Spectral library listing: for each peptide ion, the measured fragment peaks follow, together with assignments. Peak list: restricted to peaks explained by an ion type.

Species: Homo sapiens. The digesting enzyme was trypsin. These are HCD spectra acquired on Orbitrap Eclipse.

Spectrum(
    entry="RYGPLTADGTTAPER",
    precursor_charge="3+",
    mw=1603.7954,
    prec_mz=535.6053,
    mz=[102.055, 131.082, 136.075, 141.065, 145.097, 155.081, 158.093, 159.076, 173.092, 175.119, 199.107, 201.109, 227.102, 287.153, 288.118, 320.170, 335.688, 344.694, 371.208, 377.194, 384.187, 401.215, 428.720, 437.724, 472.253, 474.240, 516.762, 529.604, 558.280, 559.336, 567.285, 573.300, 587.331, 593.801, 594.298, 670.368, 674.350, 688.377, 731.375, 759.418, 828.386, 846.397, 874.444, 899.421, 917.433, 931.466, 1014.507, 1032.501],
    intensity=[4, 3, 13, 3, 10, 4, 4, 6, 6, 30, 5, 5, 4, 4, 4, 4, 6, 8, 14, 41, 21, 54, 8, 8, 42, 5, 16, 100, 14, 28, 6, 46, 41, 9, 10, 17, 12, 22, 27, 11, 12, 19, 11, 7, 7, 13, 5, 5],
    assignment=["E immonium", "internal GT-CO", "Y immonium", "internal GT-H2O", "internal TA-CO", "internal GP", "y(1)-NH3", "internal GT", "internal TA", "y(1)", "internal PE-CO", "y(3)^2", "internal PE", "y(5)^2", "internal TAD", "b(2)", "b(6)-H2O^2", "b(6)^2", "b(7)-H2O^2", "b(3)", "y(3)-NH3", "y(3)", "b(8)-H2O^2", "b(8)^2", "y(4)", "b(4)", "b(10)^2", "prec-H2O^3", "b(11)-H2O^2", "a(5)", "b(11)^2", "y(5)", "b(5)", "b(12)-H2O^2", "b(12)-NH3^2", "b(6)-H2O", "y(6)", "b(6)", "y(7)", "b(7)", "y(8)-H2O", "y(8)", "b(8)", "y(9)-H2O", "y(9)", "b(9)", "b(10)-H2O", "b(10)"]
)
Estimated confidence: 0.99